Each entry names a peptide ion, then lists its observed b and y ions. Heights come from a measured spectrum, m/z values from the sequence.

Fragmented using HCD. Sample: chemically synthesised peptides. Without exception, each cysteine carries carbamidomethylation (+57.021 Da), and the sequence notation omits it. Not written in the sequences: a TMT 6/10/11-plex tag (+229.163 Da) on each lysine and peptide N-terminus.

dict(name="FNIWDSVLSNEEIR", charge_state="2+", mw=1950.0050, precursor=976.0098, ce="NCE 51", msms=[(175.119, 809, "y1"), (288.203, 509, "y2"), (377.239, 769, "b1"), (417.246, 100, "y3"), (491.282, 999, "b2"), (546.288, 40, "y4"), (604.366, 350, "b3"), (660.331, 30, "y5"), (747.363, 30, "y6"), (790.445, 60, "b4"), (860.447, 10, "y7"), (905.472, 240, "b5"), (992.504, 70, "b6"), (1046.548, 50, "y9")])

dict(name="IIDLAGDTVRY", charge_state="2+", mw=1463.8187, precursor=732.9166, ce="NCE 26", msms=[(182.081, 10, "y1"), (338.182, 20, "y2"), (343.254, 430, "b1"), (437.251, 40, "y3"), (456.338, 200, "b2"), (538.298, 939, "y4"), (571.365, 999, "b3"), (642.380, 569, "b10++"), (684.449, 130, "b4"), (710.347, 80, "y6"), (755.486, 170, "b5"), (781.384, 100, "y7"), (812.508, 40, "b6"), (894.468, 599, "y8"), (927.535, 559, "b7"), (1009.495, 140, "y9"), (1122.579, 280, "y10"), (1127.651, 30, "b9")])

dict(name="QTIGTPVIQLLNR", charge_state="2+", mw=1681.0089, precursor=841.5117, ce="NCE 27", msms=[(175.119, 320, "y1"), (289.162, 110, "y2"), (358.229, 999, "b1"), (402.246, 100, "y3"), (459.276, 509, "b2"), (515.330, 80, "y4"), (572.361, 689, "b3"), (629.382, 180, "b4"), (643.389, 110, "y5"), (730.430, 649, "b5"), (756.473, 80, "y6"), (926.551, 150, "b7"), (952.594, 410, "y8"), (1039.635, 120, "b8"), (1053.641, 70, "y9"), (1110.663, 390, "y10"), (1167.693, 80, "b9"), (1223.747, 150, "y11"), (1324.795, 270, "y12"), (1393.862, 40, "b11"), (1507.905, 50, "b12")])

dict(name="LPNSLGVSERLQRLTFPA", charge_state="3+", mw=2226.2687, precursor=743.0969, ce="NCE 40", msms=[(187.108, 999, "y2"), (334.176, 108, "y3"), (343.254, 831, "b1"), (440.307, 12, "b2"), (551.330, 169, "y9++"), (554.350, 120, "b3"), (615.851, 24, "y10++"), (641.382, 265, "b4"), (641.869, 72, "b10++"), (659.367, 24, "y11++"), (698.411, 24, "b11++"), (704.409, 48, "y6"), (708.902, 36, "y12++"), (737.412, 169, "y13++"), (754.466, 96, "b5"), (762.441, 84, "b12++"), (793.954, 36, "y14++"), (811.488, 253, "b6"), (832.468, 144, "y7"), (837.470, 72, "y15++"), (894.492, 60, "y16++"), (943.018, 806, "y17++"), (945.552, 84, "y8"), (997.588, 24, "b8"), (1126.631, 24, "b9")])

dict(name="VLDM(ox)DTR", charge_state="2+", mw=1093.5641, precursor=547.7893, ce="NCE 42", msms=[(175.119, 140, "y1"), (276.167, 999, "y2"), (329.239, 160, "b1"), (391.194, 20, "y3"), (442.323, 70, "b2"), (538.229, 10, "y4"), (557.350, 210, "b3"), (819.412, 20, "b5")])

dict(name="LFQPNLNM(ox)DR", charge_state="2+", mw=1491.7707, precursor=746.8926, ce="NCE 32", msms=[(175.119, 749, "y1"), (290.146, 110, "y2"), (343.254, 789, "b1"), (437.181, 20, "y3"), (490.323, 509, "b2"), (618.381, 999, "b3"), (778.351, 20, "y6"), (829.477, 240, "b5"), (875.404, 270, "y7"), (942.561, 160, "b6"), (1003.463, 80, "y8"), (1056.604, 110, "b7"), (1150.531, 180, "y9"), (1318.666, 100, "b9")])

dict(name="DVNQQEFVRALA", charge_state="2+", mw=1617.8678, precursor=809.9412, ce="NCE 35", msms=[(203.139, 70, "y2"), (345.197, 999, "b1"), (430.277, 170, "y4"), (444.266, 350, "b2"), (529.346, 90, "y5"), (558.308, 290, "b3"), (673.357, 659, "b9++"), (676.414, 310, "y6"), (686.367, 360, "b4"), (708.875, 260, "b10++"), (765.417, 270, "b11++"), (805.457, 120, "y7"), (814.426, 250, "b5"), (933.515, 130, "y8"), (943.468, 460, "b6"), (1061.574, 110, "y9"), (1090.537, 200, "b7"), (1175.617, 250, "y10"), (1189.605, 100, "b8"), (1274.685, 370, "y11")])

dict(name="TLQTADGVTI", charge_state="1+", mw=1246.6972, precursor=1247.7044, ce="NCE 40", msms=[(233.150, 30, "y2"), (331.218, 999, "b1"), (444.302, 579, "b2"), (572.361, 619, "b3"), (673.408, 210, "b4"), (744.445, 60, "b5"), (859.472, 280, "b6"), (916.494, 150, "b7")])

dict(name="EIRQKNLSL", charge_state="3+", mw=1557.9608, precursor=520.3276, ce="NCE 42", msms=[(132.102, 246, "y1"), (219.134, 397, "y2"), (314.703, 274, "b3++"), (359.213, 999, "b1"), (472.297, 561, "b2"), (544.343, 383, "y7++"), (600.885, 602, "y8++"), (614.382, 178, "b6++"), (628.398, 205, "b3"), (756.457, 274, "b4"), (803.519, 82, "y5"), (931.577, 96, "y6")])